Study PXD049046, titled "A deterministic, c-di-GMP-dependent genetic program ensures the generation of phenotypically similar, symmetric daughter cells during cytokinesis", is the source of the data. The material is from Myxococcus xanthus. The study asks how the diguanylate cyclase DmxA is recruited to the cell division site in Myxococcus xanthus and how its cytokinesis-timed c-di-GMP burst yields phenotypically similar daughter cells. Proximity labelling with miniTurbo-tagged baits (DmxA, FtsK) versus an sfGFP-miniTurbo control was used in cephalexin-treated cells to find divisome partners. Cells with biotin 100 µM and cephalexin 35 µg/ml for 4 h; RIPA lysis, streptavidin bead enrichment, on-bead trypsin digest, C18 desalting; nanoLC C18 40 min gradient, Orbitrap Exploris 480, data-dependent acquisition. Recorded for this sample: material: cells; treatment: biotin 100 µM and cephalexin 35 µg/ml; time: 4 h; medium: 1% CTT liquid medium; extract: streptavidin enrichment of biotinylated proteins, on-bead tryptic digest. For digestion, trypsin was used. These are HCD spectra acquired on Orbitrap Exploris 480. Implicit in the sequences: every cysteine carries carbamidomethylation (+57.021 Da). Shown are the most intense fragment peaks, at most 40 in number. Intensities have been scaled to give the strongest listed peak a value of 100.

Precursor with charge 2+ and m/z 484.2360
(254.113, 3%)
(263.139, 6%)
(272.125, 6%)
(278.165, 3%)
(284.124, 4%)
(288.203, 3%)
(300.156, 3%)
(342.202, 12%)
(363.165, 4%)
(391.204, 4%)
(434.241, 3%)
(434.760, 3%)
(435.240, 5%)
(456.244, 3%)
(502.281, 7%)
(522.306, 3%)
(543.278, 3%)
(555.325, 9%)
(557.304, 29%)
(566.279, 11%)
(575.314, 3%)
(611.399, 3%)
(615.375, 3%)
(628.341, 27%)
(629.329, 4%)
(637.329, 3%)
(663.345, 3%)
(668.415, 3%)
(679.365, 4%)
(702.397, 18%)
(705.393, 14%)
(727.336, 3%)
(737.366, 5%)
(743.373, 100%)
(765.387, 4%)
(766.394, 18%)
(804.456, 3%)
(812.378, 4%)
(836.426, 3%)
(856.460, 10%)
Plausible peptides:
* MAQDFSLR - 0.90
Molecular formula: C41H66N12O13S
Mass error: -1.9 ppm
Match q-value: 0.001
Precursor neutral mass: 966.457 Da
Residues the ladder does not order: F5-S6, L7-R8
Identified fragments:
(254.113, 3%) = ?
(263.139, 6%) = ?
(272.125, 6%) = ?
(278.165, 3%) = ?
(284.124, 4%) = ?
(288.203, 3%) = y2
(300.156, 3%) = ?
(342.202, 12%) = ?
(363.165, 4%) = ?
(391.204, 4%) = ?
(434.241, 3%) = ?
(434.760, 3%) = ?
(435.240, 5%) = ?
(456.244, 3%) = ?
(502.281, 7%) = ?
(522.306, 3%) = y4
(543.278, 3%) = ?
(555.325, 9%) = ?
(557.304, 29%) = ?
(566.279, 11%) = ?
(575.314, 3%) = ?
(611.399, 3%) = ?
(615.375, 3%) = ?
(628.341, 27%) = ?
(629.329, 4%) = ?
(637.329, 3%) = y5
(663.345, 3%) = ?
(668.415, 3%) = ?
(679.365, 4%) = ?
(702.397, 18%) = ?
(705.393, 14%) = ?
(727.336, 3%) = ?
(737.366, 5%) = ?
(743.373, 100%) = ?
(765.387, 4%) = y6
(766.394, 18%) = ?
(804.456, 3%) = ?
(812.378, 4%) = ?
(836.426, 3%) = y7
(856.460, 10%) = ?